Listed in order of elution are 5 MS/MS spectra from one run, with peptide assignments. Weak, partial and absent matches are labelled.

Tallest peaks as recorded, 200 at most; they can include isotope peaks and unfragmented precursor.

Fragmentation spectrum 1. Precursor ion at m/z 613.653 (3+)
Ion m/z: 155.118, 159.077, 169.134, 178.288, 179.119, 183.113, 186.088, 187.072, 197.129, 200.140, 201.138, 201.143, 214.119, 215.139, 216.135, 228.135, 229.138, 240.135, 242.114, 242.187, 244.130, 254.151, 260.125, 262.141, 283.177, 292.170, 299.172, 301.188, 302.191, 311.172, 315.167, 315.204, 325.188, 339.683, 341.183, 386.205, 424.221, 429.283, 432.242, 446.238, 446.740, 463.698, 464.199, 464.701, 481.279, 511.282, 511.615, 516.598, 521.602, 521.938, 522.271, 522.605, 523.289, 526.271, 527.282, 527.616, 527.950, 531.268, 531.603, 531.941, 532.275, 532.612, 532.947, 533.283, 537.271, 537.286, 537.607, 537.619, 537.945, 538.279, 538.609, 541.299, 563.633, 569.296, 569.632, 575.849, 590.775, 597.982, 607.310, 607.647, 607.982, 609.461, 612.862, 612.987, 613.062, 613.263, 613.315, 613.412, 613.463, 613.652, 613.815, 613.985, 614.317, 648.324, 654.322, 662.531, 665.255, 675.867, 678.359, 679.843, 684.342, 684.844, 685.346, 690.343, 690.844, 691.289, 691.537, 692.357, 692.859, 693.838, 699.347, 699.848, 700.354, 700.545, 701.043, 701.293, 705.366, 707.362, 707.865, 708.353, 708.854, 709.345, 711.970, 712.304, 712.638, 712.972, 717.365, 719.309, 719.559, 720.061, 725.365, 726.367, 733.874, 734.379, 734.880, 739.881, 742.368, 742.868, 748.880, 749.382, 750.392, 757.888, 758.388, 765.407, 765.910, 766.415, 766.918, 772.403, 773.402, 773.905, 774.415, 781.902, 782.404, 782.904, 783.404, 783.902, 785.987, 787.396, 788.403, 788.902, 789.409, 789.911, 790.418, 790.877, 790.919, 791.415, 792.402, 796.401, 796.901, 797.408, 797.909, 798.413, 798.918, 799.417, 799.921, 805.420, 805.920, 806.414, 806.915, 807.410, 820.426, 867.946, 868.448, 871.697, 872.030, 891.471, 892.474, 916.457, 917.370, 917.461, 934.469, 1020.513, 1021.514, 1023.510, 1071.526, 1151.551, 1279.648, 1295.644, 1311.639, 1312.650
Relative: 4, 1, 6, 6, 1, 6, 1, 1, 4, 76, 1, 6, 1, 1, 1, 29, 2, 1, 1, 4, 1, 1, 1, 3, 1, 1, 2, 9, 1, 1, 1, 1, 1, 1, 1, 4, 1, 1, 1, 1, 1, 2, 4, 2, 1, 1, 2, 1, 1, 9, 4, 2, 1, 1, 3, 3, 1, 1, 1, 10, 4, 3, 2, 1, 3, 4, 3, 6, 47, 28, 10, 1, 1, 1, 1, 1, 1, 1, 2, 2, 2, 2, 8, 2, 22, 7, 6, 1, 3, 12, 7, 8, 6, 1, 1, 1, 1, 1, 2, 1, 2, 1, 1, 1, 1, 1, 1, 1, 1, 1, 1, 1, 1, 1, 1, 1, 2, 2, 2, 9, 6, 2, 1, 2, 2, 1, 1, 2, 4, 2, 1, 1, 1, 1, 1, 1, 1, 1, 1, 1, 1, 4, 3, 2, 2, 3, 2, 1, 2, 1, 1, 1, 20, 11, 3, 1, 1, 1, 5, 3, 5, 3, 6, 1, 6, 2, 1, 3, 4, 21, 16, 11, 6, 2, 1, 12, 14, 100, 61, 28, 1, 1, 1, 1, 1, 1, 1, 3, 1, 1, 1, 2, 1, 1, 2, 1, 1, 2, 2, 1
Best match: NIPVGSTVHNVEM(+31.99)KPGK (prob. 35%)
Peak assignments: 169.134 internal PV-CO | 197.129 internal PV | 200.140 a2 | 201.143 a2 isotope | 214.119 internal NV | 228.135 b2 | 229.138 b2 isotope | 244.130 internal VGS | 254.151 internal PVG | 283.177 y3-H2O | 301.188 y3 | 302.191 y3 isotope | 325.188 b3 | 341.183 internal PVGS | 429.283 y4 | 481.279 b5 | 537.945 y15+++ | 538.279 y15+++ isotope | 538.609 y15+++ 2nd isotope | 541.299 internal PVGSTV | 613.652 prec+++ | 613.985 prec+++ isotope | 614.317 prec+++ 2nd isotope | 679.843 y12++ | 699.347 y13-H2O++ | 699.848 y13-H2O++ isotope | 708.353 y13++ | 708.854 y13++ isotope | 748.880 y14-H2O++ | 749.382 y14-H2O++ isotope | 757.888 y14++ | 758.388 y14++ isotope | 797.408 y15-H2O++ | 797.909 y15-H2O++ isotope | 798.413 y15-H2O++ 2nd isotope | 798.918 y15-H2O++ 3rd isotope | 806.414 y15++ | 806.915 y15++ isotope | 807.410 y15++ 2nd isotope | 820.426 y7 | 916.457 y8-H2O | 917.461 y8-H2O isotope | 934.469 y8 | 1071.526 y9

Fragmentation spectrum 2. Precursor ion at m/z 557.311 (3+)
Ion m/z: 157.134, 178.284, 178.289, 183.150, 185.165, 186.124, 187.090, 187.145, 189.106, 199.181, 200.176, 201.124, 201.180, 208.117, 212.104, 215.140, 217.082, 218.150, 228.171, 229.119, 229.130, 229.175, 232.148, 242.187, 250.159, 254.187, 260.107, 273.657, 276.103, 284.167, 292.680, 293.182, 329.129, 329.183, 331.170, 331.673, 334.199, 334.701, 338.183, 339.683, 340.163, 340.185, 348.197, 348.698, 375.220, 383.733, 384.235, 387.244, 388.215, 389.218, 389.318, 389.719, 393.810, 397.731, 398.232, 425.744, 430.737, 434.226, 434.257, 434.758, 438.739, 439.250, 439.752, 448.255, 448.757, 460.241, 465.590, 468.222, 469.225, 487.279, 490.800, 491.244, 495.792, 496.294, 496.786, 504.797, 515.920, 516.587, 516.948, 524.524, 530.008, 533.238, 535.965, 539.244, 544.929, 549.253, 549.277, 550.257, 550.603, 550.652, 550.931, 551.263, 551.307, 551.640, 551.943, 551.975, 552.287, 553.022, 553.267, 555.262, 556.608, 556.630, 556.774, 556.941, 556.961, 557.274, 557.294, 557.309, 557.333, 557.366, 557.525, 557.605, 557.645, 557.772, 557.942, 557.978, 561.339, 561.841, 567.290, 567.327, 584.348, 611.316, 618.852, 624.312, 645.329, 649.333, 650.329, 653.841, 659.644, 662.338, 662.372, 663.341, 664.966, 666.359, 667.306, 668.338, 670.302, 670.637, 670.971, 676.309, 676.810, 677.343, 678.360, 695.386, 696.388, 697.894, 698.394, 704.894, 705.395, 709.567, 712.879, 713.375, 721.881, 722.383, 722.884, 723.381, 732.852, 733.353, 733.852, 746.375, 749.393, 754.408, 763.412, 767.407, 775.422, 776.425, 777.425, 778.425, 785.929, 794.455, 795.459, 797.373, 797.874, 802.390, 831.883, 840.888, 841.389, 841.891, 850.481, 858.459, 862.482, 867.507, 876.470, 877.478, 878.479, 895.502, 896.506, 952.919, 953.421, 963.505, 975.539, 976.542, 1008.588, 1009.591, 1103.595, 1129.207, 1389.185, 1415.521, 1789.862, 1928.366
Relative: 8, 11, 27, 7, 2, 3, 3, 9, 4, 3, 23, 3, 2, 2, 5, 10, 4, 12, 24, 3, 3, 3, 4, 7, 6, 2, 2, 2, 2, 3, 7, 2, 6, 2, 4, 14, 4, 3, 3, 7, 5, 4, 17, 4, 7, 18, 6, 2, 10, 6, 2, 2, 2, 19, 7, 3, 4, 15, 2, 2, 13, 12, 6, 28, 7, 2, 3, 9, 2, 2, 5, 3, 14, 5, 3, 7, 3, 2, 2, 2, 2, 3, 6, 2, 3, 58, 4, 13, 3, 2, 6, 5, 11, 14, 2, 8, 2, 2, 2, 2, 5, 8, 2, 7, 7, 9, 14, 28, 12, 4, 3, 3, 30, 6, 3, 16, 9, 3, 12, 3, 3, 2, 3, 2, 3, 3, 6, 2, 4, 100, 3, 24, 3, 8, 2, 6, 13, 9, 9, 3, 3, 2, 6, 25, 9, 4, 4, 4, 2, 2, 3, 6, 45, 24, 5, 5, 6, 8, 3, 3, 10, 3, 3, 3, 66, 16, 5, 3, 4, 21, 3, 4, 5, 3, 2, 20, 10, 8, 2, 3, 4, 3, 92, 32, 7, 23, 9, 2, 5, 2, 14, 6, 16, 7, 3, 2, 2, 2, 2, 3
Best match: VKPNQQVTIIDSE(+14.02)GK (prob. 55%) / VKPNQQVTIIDSEGK(+14.02) (prob. 10%)
These differ only in where the modification sits.
Peak assignments (best match): 186.124 y2-H2O | 187.145 internal TI-CO | 200.176 a2 | 201.124 internal VT | 201.180 a2 isotope | 212.104 internal PN | 215.140 internal TI | 228.171 b2 | 229.119 internal ID | 229.175 b2 isotope | 284.167 b5++ | 329.183 y3-H2O | 331.673 y6++ | 339.683 b6-NH3++ | 340.163 internal PNQ | 340.185 b6-NH3++ isotope | 348.197 b6++ | 348.698 b6++ isotope | 388.215 y7++ | 397.731 b7++ | 398.232 b7++ isotope | 434.226 y4 | 438.739 y8++ | 439.250 b8-H2O++ | 439.752 b8-H2O++ isotope | 448.255 b8++ | 448.757 b8++ isotope | 468.222 internal PNQQ | 469.225 internal PNQQ isotope | 495.792 b9-H2O++ | 496.294 b9-H2O++ isotope | 504.797 b9++ | 549.253 y5 | 550.257 y5 isotope | 551.307 prec-H2O+++ | 551.640 prec-NH3+++ | 551.975 prec-NH3+++ isotope | 557.309 prec+++ | 561.339 b10++ | 561.841 b10++ isotope | 567.290 internal PNQQV | 567.327 b5 | 618.852 b11++ | 662.338 y6 | 662.372 b12++ | 663.341 y6 isotope | 668.338 internal PNQQVT | 678.360 b6-NH3 | 695.386 b6 | 696.388 b6 isotope | 712.879 y13-H2O++ | 721.881 y13++ | 722.383 y13++ isotope | 722.884 y13++ 2nd isotope | 723.381 y13++ 3rd isotope | 775.422 y7 | 776.425 y7 isotope | 777.425 y7 2nd isotope | 778.425 y7 3rd isotope | 785.929 y14++ | 794.455 b7 | 795.459 b7 isotope | 858.459 y8-H2O | 867.507 a8 | 876.470 y8 | 877.478 y8 isotope | 878.479 y8 2nd isotope | 895.502 b8 | 896.506 b8 isotope | 975.539 y9 | 976.542 y9 isotope | 1008.588 b9 | 1009.591 b9 isotope | 1103.595 y10

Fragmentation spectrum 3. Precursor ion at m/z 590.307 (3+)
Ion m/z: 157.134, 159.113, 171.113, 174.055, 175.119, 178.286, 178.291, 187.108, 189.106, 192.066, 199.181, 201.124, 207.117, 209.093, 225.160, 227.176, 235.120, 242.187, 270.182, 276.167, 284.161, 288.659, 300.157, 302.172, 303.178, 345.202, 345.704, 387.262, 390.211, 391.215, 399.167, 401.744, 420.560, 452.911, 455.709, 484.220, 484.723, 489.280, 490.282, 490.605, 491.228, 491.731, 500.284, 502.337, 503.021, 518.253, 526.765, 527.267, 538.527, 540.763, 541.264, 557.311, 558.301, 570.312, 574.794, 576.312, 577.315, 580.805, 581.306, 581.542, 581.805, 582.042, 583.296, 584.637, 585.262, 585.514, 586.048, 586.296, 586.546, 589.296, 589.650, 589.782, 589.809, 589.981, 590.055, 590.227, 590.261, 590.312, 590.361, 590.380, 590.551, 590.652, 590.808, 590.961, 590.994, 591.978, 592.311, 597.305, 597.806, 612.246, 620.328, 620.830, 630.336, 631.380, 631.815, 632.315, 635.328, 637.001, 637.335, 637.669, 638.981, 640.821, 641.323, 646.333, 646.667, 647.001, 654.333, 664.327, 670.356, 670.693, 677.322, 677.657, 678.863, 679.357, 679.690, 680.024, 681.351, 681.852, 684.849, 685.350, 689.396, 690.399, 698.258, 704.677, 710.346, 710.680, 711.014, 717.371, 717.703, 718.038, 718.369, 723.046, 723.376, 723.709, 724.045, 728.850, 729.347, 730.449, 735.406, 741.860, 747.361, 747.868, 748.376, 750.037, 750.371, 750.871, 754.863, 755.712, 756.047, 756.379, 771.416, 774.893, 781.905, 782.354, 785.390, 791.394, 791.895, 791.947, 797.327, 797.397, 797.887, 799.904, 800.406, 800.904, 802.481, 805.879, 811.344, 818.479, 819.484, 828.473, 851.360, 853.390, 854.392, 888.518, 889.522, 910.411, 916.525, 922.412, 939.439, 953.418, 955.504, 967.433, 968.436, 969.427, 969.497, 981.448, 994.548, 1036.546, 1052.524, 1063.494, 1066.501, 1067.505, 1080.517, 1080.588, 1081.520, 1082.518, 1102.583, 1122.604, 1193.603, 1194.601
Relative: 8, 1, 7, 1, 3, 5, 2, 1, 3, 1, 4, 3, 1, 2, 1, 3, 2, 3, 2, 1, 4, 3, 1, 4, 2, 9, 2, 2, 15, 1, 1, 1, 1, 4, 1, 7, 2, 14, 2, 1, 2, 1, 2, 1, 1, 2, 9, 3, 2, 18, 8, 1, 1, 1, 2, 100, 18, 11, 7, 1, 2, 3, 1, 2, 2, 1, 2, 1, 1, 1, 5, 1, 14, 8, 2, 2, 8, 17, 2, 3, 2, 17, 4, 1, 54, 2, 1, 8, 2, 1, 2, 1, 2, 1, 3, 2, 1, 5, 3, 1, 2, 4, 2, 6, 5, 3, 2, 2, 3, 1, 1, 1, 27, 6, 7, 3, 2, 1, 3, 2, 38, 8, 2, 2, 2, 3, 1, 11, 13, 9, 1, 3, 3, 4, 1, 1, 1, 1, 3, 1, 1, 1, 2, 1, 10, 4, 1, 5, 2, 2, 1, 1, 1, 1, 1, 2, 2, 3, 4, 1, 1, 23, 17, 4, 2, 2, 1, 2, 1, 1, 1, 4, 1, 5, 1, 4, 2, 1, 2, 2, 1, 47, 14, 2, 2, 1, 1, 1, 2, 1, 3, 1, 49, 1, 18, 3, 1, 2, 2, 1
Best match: no confident match

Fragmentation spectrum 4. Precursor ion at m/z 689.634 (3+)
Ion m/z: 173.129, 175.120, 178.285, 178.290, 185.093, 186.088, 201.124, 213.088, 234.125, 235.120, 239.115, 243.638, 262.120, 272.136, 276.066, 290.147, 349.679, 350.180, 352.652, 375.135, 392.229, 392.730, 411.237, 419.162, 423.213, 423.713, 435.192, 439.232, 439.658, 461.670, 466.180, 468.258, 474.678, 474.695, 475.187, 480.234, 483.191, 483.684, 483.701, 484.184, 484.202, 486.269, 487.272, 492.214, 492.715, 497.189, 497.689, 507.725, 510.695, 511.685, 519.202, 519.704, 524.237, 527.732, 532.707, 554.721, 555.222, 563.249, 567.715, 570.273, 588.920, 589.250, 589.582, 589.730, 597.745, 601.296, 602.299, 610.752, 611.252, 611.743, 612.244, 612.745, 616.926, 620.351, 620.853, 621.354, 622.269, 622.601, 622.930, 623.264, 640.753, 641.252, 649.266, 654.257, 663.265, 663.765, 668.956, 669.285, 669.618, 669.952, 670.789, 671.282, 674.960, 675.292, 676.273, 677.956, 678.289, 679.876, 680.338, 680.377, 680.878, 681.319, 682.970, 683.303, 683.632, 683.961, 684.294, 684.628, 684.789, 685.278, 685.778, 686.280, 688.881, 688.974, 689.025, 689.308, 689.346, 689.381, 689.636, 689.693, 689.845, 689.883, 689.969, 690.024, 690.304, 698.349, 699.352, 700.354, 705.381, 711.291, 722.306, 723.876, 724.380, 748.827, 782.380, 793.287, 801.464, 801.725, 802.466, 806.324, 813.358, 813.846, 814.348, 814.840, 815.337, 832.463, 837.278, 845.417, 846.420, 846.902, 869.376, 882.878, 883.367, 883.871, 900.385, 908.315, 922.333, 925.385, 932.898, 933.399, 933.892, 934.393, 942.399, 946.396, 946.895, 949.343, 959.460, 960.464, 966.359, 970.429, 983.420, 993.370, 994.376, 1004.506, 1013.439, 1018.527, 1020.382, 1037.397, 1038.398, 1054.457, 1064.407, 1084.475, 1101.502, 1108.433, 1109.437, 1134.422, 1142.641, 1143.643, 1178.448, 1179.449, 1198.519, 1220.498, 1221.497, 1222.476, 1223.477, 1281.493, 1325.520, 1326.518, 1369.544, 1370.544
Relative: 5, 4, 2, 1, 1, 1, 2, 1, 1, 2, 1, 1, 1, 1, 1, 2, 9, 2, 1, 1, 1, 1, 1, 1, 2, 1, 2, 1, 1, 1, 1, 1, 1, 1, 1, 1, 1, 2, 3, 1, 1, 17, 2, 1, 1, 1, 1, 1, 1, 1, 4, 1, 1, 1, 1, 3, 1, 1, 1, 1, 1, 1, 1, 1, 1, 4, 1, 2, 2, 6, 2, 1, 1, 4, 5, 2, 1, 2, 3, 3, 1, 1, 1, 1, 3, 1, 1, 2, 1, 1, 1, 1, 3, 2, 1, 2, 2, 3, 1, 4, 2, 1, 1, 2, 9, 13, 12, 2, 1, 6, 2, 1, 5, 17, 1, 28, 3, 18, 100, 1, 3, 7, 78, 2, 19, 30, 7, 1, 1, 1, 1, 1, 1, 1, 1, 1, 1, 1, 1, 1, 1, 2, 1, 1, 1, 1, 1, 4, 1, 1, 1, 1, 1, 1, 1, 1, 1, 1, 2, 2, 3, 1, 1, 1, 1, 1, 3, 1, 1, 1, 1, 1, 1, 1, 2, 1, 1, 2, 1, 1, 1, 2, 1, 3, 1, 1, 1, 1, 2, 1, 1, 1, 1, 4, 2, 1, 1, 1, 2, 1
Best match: TVTHMQDEAANFPDPVDR with an aluminium ion in place of three protons (+23.958 Da); the site is not settled (prob. 90%)
Peak assignments: 173.129 a2 | 175.120 y1 | 185.093 internal PD-CO | 186.088 internal AN | 201.124 b2 | 213.088 internal PD | 234.125 internal NF-CO | 239.115 internal TH | 243.638 y4++ | 262.120 internal NF | 272.136 y2-H2O | 290.147 y2 | 349.679 y6++ | 350.180 y6++ isotope | 375.135 internal MQD | 411.237 a4 | 423.213 y7++ | 423.713 y7++ isotope | 439.232 b4 | 468.258 y4-H2O | 474.678 b8-H2O++ | 480.234 y8++ | 483.684 b8++ | 484.184 b8++ isotope | 486.269 y4 | 487.272 y4 isotope | 519.202 b9++ | 519.704 b9++ isotope | 524.237 internal PDPVD | 554.721 b10++ | 555.222 b10++ isotope | 570.273 b5 | 589.250 y15+++ | 589.582 y15+++ isotope | 601.296 y5 | 602.299 y5 isotope | 611.743 b11++ | 612.244 b11++ isotope | 612.745 b11++ 2nd isotope | 622.930 y16+++ | 623.264 y16+++ isotope | 676.273 b12-H2O++ | 680.338 y6-H2O | 681.319 y6-NH3 | 683.632 prec-H2O+++ | 683.961 prec-NH3+++ | 684.294 prec-NH3+++ isotope | 684.628 prec-NH3+++ 2nd isotope | 685.278 b12++ | 685.778 b12++ isotope | 686.280 b12++ 2nd isotope | 689.636 prec+++ | 698.349 y6 | 699.352 y6 isotope | 700.354 y6 2nd isotope | 806.324 y14-NH3++ | 813.358 b7 | 845.417 y7 | 846.420 y7 isotope | 883.367 y15++ | 883.871 y15++ isotope | 925.385 y16-NH3++ | 933.892 y16++ | 934.393 y16++ isotope | 946.895 b17++ | 959.460 y8 | 960.464 y8 isotope | 966.359 b8 | 983.420 y17++ | 1037.397 b9 | 1038.398 b9 isotope | 1108.433 b10 | 1109.437 b10 isotope | 1222.476 b11 | 1223.477 b11 isotope | 1369.544 b12 | 1370.544 b12 isotope

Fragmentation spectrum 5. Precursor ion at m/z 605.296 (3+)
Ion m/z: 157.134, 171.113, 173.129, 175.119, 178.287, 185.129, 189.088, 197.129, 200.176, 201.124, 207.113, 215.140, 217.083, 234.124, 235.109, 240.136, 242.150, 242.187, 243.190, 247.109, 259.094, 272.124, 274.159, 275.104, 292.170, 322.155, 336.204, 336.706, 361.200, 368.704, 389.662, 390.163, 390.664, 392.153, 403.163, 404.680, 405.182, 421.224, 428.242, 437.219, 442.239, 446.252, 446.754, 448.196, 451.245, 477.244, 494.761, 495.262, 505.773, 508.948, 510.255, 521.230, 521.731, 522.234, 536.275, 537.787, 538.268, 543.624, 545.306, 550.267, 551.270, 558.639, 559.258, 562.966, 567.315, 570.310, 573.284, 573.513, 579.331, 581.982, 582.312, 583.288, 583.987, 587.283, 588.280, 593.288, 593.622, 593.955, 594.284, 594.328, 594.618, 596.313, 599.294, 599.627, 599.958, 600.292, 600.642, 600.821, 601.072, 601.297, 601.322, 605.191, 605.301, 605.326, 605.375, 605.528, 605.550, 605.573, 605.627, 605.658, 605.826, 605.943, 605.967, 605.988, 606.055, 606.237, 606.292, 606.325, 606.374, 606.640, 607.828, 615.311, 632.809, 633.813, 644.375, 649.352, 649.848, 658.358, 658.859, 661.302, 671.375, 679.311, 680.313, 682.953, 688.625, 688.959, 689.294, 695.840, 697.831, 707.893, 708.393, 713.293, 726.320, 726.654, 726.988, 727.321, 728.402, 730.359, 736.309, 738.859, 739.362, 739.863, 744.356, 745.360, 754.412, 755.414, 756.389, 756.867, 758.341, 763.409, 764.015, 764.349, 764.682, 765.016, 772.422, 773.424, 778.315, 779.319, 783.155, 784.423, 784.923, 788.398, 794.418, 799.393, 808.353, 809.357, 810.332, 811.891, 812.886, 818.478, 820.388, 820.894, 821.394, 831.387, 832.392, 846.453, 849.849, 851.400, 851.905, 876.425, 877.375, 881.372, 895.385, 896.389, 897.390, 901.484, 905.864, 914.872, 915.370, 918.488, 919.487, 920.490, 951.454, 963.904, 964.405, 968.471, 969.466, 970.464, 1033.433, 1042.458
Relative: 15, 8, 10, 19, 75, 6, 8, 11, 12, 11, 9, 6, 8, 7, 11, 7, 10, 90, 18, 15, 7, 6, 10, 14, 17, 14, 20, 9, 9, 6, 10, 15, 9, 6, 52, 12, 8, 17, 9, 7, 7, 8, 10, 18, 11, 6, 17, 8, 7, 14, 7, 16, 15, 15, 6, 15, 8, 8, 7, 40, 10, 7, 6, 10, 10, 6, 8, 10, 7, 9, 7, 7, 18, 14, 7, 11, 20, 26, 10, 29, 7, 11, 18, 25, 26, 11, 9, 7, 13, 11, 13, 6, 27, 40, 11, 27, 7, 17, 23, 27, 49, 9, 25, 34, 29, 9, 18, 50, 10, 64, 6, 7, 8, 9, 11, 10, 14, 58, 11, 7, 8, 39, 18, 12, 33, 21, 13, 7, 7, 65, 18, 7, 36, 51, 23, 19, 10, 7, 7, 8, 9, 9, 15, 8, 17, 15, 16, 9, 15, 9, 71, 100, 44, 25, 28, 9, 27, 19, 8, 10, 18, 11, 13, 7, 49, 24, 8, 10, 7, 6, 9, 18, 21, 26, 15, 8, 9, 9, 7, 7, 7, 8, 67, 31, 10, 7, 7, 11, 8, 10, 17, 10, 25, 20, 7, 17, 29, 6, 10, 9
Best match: unassigned

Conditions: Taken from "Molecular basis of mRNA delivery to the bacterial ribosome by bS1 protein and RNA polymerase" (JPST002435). Sample from Escherichia coli. Sample conditions: fraction: peptide SEC fraction 10. Digestion of the proteins employed trypsin. The fragmentation method was HCD, and the measurements were made on Orbitrap Fusion Lumos.